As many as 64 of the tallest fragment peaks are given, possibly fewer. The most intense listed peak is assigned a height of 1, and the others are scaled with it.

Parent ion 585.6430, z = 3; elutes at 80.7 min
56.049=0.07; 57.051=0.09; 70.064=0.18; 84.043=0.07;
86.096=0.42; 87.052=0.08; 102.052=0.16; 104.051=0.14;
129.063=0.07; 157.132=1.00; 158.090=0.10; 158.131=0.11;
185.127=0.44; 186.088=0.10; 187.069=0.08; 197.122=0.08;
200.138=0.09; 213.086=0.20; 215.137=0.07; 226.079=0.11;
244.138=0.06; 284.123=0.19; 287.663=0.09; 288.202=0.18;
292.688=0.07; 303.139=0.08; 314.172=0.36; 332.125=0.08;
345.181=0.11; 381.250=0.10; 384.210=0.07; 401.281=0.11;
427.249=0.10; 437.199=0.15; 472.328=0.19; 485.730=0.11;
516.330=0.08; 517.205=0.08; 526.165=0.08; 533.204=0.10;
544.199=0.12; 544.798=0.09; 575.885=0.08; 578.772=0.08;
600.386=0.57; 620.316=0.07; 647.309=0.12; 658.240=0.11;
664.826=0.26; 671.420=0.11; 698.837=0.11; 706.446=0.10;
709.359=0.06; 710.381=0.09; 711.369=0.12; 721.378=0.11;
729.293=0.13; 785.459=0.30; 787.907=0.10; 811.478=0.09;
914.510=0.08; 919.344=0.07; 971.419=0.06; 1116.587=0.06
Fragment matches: 288.20 (y2 +IR); 401.28 (y3 +L); 472.33 (y4 +A); 600.39 (y6 +GA); 671.42 (y7 +A); 785.46 (y8 +N); 914.51 (y9 +E); 1116.59 (y11 +AM); 664.83 (y13 2+ +PD); 721.38 (y14 2+ +L); 185.13 (b2 +AI); 314.17 (b3 +E); 427.25 (b4 +L); 710.38 (b7 +PDA); 158.09 (y1-NH3); 157.13 (a2); 186.09 (NA internal); 187.07 (DA internal); 213.09 (PD internal); 284.12 (PDA internal); 70.06 (imm P); 86.10 (imm L/I); 104.05 (imm M)
Match: AIELPDAMENAGAALIR - very high, 99%
PTMs: none
Chemical formula: C75H127N21O25S
Theoretical neutral mass: 1753.9033 Da
Bond coverage: 12 of 16
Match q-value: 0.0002
Measured neutral mass: 1753.907 Da
Order not shown by the fragments: A1-I2, P5-D6, G12-A13, I16-R17

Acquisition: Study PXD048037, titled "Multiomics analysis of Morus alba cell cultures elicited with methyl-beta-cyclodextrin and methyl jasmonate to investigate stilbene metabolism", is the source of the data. The origin of the sample is Morus alba. Sample details: material: suspension culture cells; extract: total protein, phenol extraction, tryptic digest; time: 72 h. The protein sample was treated with trypsin for digestion. Tandem mass spectra were obtained on 6550 iFunnel Q-TOF LC/MS by means of CID fragmentation.